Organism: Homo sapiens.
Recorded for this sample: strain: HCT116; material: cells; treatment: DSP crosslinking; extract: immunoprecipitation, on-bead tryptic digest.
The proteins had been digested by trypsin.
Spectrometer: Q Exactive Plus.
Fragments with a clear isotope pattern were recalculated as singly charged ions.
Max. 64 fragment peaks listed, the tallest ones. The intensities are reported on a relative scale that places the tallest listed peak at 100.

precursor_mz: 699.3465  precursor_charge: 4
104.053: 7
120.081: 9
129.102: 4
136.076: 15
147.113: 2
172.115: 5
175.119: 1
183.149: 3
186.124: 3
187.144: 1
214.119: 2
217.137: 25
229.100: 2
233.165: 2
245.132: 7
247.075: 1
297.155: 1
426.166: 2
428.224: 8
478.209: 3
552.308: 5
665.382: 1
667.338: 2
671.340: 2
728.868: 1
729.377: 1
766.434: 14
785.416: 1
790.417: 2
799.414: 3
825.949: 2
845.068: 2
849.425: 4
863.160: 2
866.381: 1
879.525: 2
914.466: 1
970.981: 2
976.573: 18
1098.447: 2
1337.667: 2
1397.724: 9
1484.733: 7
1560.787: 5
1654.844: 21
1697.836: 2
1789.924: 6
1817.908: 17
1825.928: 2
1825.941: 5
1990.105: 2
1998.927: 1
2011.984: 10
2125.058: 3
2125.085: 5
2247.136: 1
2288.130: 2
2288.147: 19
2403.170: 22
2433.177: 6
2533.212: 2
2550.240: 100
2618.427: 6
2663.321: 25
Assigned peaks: y1+ +R 175.12; y4+ +TLY 552.31; y5+ +D 667.34; y12+ 1560.79; y13+ +H 1697.84; y13++ 849.43; y14+ +K 1825.93; y15++ +D 970.98; y16+ +A 2011.98; y16+++ 671.34; y17+ +L 2125.09; y18+ +Y 2288.15; y19+ +D 2403.17; y20+ +F 2550.24; y21+ +L 2663.32; b2+ +ML 245.13; y20-NH3+ 2533.21; a2+ 217.14; int FDY 426.17; Imm-M 104.05; Imm-F 120.08; Imm-Y 136.08
Peptide call: MLFDYLADKHGFRQEYLDTLYR
Reliability: 99%
Modifications: none
Chemical formula: C129H188N32O36S
Calculated monoisotopic mass: 2793.3585 Da
Mass error: -0.6 ppm
Matched intensity: 60%
Backbone bonds with an ion: 13 of 21
Protein's organism: Homo sapiens
Order not shown by the fragments: G11-L17, T19-Y21